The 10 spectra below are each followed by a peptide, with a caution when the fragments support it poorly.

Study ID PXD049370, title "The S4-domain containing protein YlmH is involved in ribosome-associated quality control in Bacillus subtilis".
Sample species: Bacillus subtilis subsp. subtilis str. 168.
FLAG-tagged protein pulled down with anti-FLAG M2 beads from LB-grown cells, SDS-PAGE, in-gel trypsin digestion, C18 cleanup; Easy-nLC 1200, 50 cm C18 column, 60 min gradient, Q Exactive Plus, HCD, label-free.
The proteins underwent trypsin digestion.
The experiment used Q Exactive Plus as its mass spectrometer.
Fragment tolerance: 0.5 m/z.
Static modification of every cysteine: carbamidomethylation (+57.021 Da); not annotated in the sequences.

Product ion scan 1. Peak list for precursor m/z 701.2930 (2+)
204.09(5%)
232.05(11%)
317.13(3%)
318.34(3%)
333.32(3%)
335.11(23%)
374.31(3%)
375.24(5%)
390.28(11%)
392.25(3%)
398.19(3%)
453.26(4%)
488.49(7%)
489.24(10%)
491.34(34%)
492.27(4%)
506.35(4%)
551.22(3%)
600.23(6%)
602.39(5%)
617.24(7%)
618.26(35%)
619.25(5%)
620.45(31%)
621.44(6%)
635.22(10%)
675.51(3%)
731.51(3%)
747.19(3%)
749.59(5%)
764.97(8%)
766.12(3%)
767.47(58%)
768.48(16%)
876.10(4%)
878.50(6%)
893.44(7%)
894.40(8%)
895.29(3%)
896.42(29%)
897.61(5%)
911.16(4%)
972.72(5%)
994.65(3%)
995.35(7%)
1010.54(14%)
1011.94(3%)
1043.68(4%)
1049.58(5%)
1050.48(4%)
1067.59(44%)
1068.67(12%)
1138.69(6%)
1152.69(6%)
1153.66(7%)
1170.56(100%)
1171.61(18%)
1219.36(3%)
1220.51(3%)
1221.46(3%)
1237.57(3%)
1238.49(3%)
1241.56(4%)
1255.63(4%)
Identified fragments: none made
Top candidate: unidentified

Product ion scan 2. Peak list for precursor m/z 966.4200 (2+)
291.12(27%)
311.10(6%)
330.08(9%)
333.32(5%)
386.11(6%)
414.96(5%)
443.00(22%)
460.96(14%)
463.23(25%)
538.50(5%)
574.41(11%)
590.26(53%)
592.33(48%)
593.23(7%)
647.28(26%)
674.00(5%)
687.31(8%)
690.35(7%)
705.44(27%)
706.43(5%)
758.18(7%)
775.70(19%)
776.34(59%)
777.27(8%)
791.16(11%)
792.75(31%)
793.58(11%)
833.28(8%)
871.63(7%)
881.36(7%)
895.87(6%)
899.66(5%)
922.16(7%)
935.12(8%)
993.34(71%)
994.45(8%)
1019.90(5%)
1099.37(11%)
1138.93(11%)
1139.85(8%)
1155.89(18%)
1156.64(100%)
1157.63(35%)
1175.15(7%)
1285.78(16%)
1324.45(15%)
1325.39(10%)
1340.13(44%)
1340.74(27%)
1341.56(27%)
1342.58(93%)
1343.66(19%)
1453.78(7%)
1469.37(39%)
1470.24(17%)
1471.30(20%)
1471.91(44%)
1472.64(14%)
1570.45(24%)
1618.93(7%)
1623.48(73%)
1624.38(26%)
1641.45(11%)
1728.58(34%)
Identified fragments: none made
Top candidate: not identified

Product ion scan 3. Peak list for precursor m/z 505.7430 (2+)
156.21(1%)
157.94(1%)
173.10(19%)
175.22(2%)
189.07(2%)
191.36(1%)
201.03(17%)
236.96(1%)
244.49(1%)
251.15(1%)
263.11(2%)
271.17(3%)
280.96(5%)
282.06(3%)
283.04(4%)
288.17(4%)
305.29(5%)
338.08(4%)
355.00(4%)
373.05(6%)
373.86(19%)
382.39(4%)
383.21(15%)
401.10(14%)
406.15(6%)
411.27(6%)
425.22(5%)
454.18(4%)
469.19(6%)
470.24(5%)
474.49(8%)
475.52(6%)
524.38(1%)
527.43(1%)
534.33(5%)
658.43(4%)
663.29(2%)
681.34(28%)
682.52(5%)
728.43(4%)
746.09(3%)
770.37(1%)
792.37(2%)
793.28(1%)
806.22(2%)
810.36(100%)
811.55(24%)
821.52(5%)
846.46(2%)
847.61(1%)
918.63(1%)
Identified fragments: a2 at 173.10; b2 at 201.03; y3-NH3 at 288.17; y3 at 305.29; y5 at 534.33; y6 at 681.34; y6 M+1 at 682.52; y7-H2O at 792.37; y7 at 810.36; y7 M+1 at 811.55
Top candidate: SIEFNDGTK
ID confidence: leaning, 75%

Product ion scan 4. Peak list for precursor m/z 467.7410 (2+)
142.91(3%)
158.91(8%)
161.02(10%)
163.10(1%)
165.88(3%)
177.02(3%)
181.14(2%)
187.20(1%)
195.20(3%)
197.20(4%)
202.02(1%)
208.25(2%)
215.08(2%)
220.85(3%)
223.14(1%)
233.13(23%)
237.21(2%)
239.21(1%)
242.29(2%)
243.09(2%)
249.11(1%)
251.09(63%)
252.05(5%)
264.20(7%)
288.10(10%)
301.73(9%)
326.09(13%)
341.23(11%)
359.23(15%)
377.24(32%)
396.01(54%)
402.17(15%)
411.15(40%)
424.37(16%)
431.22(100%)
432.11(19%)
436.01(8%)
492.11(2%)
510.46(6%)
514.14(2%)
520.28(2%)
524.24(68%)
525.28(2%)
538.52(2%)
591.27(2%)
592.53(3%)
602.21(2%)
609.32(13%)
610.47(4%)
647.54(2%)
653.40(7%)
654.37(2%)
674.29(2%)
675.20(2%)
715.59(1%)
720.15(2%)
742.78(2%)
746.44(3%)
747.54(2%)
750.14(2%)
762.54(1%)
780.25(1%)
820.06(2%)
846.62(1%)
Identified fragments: none made
Top candidate: no reliable match

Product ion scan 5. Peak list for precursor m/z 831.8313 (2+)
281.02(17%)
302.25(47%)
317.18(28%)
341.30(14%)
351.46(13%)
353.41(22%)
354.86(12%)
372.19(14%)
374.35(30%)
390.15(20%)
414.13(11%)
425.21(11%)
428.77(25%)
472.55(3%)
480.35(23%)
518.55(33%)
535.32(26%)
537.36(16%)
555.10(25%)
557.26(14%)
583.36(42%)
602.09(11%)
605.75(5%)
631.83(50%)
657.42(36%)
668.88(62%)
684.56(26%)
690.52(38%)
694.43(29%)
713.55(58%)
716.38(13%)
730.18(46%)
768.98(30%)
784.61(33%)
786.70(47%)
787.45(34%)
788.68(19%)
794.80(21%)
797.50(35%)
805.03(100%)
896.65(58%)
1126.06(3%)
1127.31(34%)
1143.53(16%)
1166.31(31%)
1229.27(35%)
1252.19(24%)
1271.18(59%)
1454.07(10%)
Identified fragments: none made
Top candidate: none found

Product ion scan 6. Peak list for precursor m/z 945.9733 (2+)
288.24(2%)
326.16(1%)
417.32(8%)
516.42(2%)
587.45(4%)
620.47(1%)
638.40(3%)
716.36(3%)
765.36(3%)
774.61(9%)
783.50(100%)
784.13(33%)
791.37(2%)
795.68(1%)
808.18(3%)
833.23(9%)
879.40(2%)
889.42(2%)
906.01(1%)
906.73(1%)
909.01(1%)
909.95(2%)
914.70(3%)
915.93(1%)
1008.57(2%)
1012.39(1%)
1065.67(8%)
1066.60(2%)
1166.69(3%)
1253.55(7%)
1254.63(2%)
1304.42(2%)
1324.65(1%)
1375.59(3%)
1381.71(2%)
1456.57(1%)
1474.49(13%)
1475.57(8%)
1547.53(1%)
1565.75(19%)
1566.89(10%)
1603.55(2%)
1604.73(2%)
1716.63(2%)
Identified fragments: none made
Top candidate: unassigned

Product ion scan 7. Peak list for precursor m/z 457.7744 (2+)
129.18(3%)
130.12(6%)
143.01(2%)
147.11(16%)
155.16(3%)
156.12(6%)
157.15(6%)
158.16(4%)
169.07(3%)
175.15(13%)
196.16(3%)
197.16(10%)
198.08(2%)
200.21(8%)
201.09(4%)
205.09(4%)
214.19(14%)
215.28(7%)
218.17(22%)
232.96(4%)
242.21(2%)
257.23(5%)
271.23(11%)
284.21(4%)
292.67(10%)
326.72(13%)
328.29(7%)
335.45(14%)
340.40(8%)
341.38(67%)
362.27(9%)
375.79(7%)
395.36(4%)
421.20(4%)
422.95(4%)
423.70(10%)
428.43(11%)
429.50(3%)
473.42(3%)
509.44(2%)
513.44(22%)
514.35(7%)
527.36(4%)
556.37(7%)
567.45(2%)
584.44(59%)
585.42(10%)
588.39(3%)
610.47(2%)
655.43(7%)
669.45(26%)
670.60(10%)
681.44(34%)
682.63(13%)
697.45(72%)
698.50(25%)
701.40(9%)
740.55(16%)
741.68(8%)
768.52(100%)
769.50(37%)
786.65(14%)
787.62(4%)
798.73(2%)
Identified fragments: y1-H2O at 129.18; y1-NH3 at 130.12; y1 at 147.11; b2-H2O at 196.16; b2-NH3 at 197.16; y2-H2O at 200.21; b2 at 214.19; y2 at 218.17; b5++ at 292.67; a5 at 556.37; b5 at 584.44; b5 M+1 at 585.42; y5 at 588.39; a6 at 669.45; b6 at 697.45; b6 M+1 at 698.50; y6 at 701.40; b7 at 768.52; b7 M+1 at 769.50
Top candidate: GRLEQIAK
ID confidence: fairly confident, 85%
Monoisotopic mass: 913.5345 Da | Source protein: Chemotaxis protein CheA (cheA, P29072)

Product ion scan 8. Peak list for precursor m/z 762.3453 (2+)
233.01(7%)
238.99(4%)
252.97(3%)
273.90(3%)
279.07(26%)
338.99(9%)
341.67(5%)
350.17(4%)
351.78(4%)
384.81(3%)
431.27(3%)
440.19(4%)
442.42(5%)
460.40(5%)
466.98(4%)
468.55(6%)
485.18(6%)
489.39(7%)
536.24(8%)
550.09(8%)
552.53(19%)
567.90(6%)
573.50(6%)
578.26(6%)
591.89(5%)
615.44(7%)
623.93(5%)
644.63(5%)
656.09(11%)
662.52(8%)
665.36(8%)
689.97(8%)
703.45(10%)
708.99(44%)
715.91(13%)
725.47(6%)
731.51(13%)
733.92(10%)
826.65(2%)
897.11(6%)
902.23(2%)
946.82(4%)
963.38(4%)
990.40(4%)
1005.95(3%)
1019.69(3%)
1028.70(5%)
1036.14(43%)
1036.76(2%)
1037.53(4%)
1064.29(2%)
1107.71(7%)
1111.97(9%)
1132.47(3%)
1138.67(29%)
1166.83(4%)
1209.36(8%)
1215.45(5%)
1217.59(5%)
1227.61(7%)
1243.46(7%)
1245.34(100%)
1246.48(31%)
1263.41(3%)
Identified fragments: none made
Top candidate: not identified

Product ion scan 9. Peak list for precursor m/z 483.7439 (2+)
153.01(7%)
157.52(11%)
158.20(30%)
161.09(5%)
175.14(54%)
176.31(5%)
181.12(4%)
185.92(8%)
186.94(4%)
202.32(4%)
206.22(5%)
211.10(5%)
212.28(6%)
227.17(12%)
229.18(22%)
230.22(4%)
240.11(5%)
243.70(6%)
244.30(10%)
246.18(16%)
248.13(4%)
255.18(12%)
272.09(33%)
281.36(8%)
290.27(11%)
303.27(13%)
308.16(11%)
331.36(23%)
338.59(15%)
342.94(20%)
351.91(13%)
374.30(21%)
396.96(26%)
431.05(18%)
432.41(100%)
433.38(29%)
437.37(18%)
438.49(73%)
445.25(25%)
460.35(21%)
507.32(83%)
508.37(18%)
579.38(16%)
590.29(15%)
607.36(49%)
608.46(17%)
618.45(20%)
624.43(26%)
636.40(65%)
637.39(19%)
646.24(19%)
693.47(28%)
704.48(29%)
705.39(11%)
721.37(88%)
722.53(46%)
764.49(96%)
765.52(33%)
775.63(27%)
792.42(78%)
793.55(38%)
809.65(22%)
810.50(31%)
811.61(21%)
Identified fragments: y1-NH3 at 158.20; y1 at 175.14; b2-H2O at 211.10; b2 at 229.18; y2 at 331.36; y3 at 460.35; b4 at 507.32; b4 M+1 at 508.37; y4 at 607.36; y4 M+1 at 608.46; b5 at 636.40; b5 M+1 at 637.39; b6 at 792.42; b6 M+1 at 793.55
Top candidate: LDMFERR
ID confidence: tentative, 50%

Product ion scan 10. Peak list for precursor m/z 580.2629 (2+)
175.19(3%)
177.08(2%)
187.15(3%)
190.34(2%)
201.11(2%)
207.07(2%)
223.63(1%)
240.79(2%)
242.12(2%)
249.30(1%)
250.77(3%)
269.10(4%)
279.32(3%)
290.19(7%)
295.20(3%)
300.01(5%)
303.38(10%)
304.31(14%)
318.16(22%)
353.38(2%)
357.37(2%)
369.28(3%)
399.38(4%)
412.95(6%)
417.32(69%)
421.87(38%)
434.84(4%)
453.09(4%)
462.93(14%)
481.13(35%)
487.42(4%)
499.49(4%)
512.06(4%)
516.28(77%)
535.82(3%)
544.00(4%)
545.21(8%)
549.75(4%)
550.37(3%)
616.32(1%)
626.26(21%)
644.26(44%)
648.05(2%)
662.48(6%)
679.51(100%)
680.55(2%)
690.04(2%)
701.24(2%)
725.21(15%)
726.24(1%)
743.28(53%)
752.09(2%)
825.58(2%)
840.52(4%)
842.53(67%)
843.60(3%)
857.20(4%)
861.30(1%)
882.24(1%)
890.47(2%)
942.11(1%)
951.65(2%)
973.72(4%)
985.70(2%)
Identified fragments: none made
Top candidate: unassigned